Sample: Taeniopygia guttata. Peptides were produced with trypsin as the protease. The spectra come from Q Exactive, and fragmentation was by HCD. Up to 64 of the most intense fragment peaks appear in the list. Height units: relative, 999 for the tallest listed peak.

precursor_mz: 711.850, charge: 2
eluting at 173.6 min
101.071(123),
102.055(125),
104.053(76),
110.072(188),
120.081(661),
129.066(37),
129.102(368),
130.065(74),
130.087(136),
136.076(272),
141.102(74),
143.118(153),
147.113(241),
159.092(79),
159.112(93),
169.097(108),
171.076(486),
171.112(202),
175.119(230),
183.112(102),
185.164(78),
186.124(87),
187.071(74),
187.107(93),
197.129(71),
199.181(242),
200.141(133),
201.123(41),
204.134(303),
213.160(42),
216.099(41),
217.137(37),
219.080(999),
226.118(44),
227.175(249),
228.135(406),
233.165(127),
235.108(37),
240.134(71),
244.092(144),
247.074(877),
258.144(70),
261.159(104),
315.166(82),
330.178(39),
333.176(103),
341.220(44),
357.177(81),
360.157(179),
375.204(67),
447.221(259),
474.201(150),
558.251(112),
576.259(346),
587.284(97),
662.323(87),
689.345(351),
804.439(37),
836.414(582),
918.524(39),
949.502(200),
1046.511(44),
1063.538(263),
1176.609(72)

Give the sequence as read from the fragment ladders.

Precursor: m/z 711.850; charge: 2+; neutral mass: 1421.685 Da.

y series, read from the C-terminus, starting from water plus a proton (19.018):
y1 147.113: +128.095 = K
y2 204.134: +57.021 = G
y3 333.176: +129.042 = E
y4 447.221: +114.045 = N
y5 576.259: +129.038 = E
y6 689.345: +113.086 = L/I
y7 836.414: +147.069 = F
y8 949.502: +113.088 = L/I
y9 1063.538: +114.036 = N
From the end of the y ladder to the whole peptide (MH+): 359.15 = a gap (residues unknown)

b-ion series, N-terminus onward, starting at 1.007 (a proton):
b2 247.074: +246.067 = perhaps D + M (order unknown)
b3 360.157: +113.083 = L/I
b4 474.201: +114.044 = N
b5 587.284: +113.083 = L/I

Reading, N- to C-terminus: (246.067 Da)LNLFLENEGK (unresolved stretches are given as masses). L is written for L/I.

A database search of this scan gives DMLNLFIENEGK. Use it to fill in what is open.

DM weighs 246.067, for the gap of 246.067.
Total: 1421.686 Da calculated, 1421.685 Da from the precursor.

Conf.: firm, 99%
Fragment annotation: 147.113 y1, 204.134 y2, 333.176 y3, 447.221 y4, 576.259 y5, 689.345 y6, 836.414 y7, 949.502 y8, 1063.538 y9, 247.074 b2, 360.157 b3, 474.201 b4, 587.284 b5, 129.102 y1-H2O, 130.087 y1-NH3, 186.124 y2-H2O, 187.107 y2-NH3, 315.166 y3-H2O, 558.251 y5-H2O, 1046.511 y9-NH3, 219.080 a2, 187.071 int EG, 200.141 int LN-CO, 216.099 int EN-CO, 228.135 int LN, 233.165 int LF-CO, 244.092 int EN, 261.159 int LF, 341.220 int LNL, 357.177 int IEN, 375.204 int NLF, 102.055 imm E, 104.053 imm M, 120.081 imm F